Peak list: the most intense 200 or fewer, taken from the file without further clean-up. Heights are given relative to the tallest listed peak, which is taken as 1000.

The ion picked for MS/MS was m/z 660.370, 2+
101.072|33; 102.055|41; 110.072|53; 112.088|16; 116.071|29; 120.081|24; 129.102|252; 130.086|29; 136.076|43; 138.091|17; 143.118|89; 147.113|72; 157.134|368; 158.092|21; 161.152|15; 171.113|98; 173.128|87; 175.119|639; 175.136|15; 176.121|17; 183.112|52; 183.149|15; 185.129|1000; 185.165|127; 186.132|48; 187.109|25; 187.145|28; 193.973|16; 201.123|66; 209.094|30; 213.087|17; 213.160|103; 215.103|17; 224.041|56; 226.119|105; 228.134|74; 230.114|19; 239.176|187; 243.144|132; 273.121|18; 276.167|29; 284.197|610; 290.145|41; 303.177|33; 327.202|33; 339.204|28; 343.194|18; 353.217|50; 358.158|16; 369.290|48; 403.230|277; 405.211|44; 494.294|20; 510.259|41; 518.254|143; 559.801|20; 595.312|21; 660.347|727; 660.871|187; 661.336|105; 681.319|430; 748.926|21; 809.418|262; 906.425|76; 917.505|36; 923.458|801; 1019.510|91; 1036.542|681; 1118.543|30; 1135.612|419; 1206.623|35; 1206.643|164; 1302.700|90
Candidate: LAVLNKYDIDR - 0.99
PTMs: none
Molecular formula: C59H98N16O18
Calculated monoisotopic mass: 1318.7245 Da
Matched intensity: 72%
Cleavages seen: 10 of 10
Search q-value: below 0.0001
Precursor neutral mass: 1318.725 Da
Stretches of unproven order: none
Matched peaks:
y1: 175.119
y2: 290.145
y3: 403.230
y4: 518.254
y5: 681.319
y6: 809.418
y6^2: 405.211
y7: 923.458
y8: 1036.542
y9: 1135.612
y10: 1206.643
b2: 185.129
b3: 284.197
b8: 917.505
y1-NH3: 158.092
y2-NH3: 273.121
y7-NH3: 906.425
y8-NH3: 1019.510
y8-NH3^2: 510.259
y9-NH3^2: 559.801
y10-NH3^2: 595.312
b5-NH3: 494.294
a2: 157.134
AV-CO internal: 143.118
AV internal: 171.113
VL-CO internal: 185.165
VL internal: 213.160
LN internal: 228.134
NK internal: 243.144
VLN internal: 327.202
imm R-NH3: 112.088
imm Y: 136.076
y1 iso1: 176.121
b2 iso1: 186.132

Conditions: Species of origin: Bacillus subtilis subsp. subtilis str. 168. The sample: strain: 168. Digested with trypsin. Instrument | Q Exactive.